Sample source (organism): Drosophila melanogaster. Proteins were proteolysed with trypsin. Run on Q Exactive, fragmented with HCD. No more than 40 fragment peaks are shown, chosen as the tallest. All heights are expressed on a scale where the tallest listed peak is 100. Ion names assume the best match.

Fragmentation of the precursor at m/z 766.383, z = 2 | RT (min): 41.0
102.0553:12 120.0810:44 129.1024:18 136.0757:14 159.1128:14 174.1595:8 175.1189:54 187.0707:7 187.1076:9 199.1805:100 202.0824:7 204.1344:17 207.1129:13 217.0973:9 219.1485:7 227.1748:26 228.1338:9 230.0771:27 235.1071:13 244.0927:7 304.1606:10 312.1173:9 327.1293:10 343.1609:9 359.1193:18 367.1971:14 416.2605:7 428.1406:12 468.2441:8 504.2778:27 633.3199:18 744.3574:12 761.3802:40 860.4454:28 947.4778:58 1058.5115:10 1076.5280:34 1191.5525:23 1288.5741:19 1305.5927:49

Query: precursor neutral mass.
First m/z − 1.00728, then × 2: 1530.751 Da.

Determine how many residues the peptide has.
Length: 13 residues.

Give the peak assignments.
175.1189	y1
304.1606	y2
504.2778	y4
633.3199	y5
761.3802	y6
860.4454	y7
947.4778	y8
1076.5280	y9
1191.5525	y10
1305.5927	y11
227.1748	b2
744.3574	y6-NH3
1058.5115	y9-H2O
1288.5741	y11-NH3
199.1805	a2
159.1128	internal-SV-CO
187.1076	internal-SV
202.0824	internal-ND-CO
228.1338	internal-IN
230.0771	internal-ND
343.1609	internal-IND
359.1193	internal-NDE
102.0553	E immonium

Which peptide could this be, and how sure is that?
{"IINDESVQESLER": "99%"}

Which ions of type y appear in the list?
y1, y2, y4, y5, y6, y7, y8, y9, y10 and y11.

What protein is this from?
Glutamate dehydrogenase, mitochondrial (Gdh, P54385), residues 469 to 481.